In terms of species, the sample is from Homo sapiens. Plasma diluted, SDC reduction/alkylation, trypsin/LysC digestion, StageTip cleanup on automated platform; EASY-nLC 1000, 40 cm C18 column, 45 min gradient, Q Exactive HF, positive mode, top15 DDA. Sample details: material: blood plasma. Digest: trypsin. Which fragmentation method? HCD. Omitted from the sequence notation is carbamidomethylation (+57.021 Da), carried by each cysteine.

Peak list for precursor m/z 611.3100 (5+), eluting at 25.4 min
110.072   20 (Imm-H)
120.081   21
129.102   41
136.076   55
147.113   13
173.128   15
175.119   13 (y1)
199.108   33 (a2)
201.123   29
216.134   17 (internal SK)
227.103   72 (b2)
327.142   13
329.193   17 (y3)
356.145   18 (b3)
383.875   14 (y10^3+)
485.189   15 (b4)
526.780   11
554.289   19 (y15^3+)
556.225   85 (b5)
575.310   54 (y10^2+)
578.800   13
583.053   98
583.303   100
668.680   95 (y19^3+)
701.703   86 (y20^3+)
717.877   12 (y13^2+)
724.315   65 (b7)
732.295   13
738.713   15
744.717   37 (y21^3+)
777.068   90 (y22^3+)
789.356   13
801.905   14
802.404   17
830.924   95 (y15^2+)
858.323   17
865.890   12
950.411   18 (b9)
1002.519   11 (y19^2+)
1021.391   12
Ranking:
  PEEEAPAPEVGASKPEGIDSRPETLHPGR [90%]
Modifications: none; Calculated mass: 3051.4898 Da; Mass error: +7.8 ppm; Matched intensity: 63%; Protein match: Vitronectin (VTN, P04004); Protein positions: 118-146; Organism: Homo sapiens; Precursor neutral mass: 3051.514 Da; Stretches of unproven order: P1-E2, P6-A7, G11-K14, P15-E16, G17-D19, S20-H26, P27-G28